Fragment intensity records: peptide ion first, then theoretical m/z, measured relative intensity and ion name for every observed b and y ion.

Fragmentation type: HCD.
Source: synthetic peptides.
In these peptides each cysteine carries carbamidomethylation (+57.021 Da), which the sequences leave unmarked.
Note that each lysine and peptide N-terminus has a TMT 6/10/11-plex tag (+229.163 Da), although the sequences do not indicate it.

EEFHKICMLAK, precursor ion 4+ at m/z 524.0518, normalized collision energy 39
-----
359.213 : 6% = b1
376.276 : 44% = y1
377.218 : 88% = b5^3+
386.695 : 52% = b4^2+
414.913 : 32% = b6^3+
447.313 : 100% = y2
468.257 : 46% = b7^3+
486.961 : 2% = y8^3+
488.255 : 38% = b2
511.937 : 7% = b8^3+
535.984 : 1% = y9^3+
549.631 : 2% = b9^3+
560.397 : 43% = y3
565.324 : 40% = b5^2+
621.866 : 13% = b6^2+
635.324 : 55% = b3
661.409 : 15% = y7^2+
691.437 : 24% = y4
701.881 : 13% = b7^2+
729.938 : 2% = y8^2+
767.402 : 6% = b8^2+
772.383 : 3% = b4
823.944 : 2% = b9^2+
851.468 : 19% = y5
964.552 : 5% = y6
-----

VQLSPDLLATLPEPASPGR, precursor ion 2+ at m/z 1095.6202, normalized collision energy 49
-----
175.119 : 24% = y1
232.140 : 2% = y2
329.193 : 23% = y3
329.239 : 90% = b1
416.225 : 7% = y4
457.297 : 100% = b2
487.262 : 1% = y5
570.381 : 23% = b3
584.315 : 39% = y6
657.413 : 21% = b4
713.358 : 1% = y7
810.410 : 9% = y8
869.493 : 35% = b6
923.495 : 3% = y9
982.577 : 10% = b7
1024.542 : 1% = y10
1095.579 : 3% = y11
1166.698 : 1% = b9
1208.663 : 1% = y12
1321.747 : 3% = y13
1533.827 : 1% = y15
-----

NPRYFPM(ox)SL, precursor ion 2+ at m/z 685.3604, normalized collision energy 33
-----
132.102 : 6% = y1
219.134 : 35% = y2
344.213 : 100% = b1
366.169 : 5% = y3
441.266 : 5% = b2
454.253 : 56% = b5^2+
463.222 : 74% = y4
502.779 : 32% = b6^2+
576.297 : 58% = b7^2+
610.291 : 11% = y5
619.813 : 41% = b8^2+
760.430 : 9% = b4
907.499 : 35% = b5
1026.508 : 33% = y8
1151.587 : 31% = b7
-----